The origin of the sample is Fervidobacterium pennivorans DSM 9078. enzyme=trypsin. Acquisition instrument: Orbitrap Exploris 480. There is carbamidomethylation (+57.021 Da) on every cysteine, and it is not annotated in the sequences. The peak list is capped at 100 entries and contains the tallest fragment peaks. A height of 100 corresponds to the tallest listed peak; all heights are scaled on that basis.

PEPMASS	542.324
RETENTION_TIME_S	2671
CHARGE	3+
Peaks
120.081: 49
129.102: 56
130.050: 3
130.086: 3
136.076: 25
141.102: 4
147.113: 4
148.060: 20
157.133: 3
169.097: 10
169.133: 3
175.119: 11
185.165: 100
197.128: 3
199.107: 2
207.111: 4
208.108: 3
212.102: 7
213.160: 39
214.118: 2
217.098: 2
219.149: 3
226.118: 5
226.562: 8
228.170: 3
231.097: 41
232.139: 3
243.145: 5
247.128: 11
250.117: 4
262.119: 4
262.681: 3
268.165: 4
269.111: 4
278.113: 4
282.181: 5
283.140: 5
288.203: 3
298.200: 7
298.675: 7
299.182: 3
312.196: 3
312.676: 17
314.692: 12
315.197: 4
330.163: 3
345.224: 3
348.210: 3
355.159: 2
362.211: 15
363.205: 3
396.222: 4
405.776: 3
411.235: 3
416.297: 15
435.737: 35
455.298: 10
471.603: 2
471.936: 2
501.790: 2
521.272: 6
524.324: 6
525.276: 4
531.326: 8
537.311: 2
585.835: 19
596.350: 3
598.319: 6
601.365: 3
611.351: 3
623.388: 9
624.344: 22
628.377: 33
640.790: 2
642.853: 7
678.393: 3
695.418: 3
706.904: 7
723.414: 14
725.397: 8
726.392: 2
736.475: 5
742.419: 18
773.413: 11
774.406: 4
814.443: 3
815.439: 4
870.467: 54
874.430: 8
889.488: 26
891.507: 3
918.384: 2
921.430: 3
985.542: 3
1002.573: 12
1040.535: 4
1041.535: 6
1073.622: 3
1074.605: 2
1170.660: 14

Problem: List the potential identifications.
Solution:
1) LVKNPAIFNPDKLR (secure)

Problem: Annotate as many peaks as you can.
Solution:
185.17 → a2
120.08 → Imm-F
213.16 → b2
628.38 → y5
889.49 → y7
585.84 → y10(2+)
742.42 → y6
416.30 → y3
1170.66 → y10
1002.57 → y8
314.69 → y5(2+)
175.12 → y1
455.30 → b4
169.10 → internal PA
623.39 → b6
725.40 → y6-NH3
531.33 → y4
706.90 → y12(2+)
642.85 → y11(2+)
212.10 → internal NP
736.48 → b7
283.14 → internal NPA
282.18 → internal PAI
243.15 → internal KN
268.17 → b5-NH3(2+)
262.12 → internal FN
141.10 → internal PA-CO
396.22 → internal NPAI
985.54 → y8-NH3
312.20 → b6(2+)
288.20 → y2
219.15 → b4-H2O(2+)
411.24 → internal KNPA
611.35 → y5-NH3
228.17 → internal VK
471.94 → y12(3+) 13C
471.60 → y12(3+)
501.79 → y8(2+)
537.31 → y9(2+)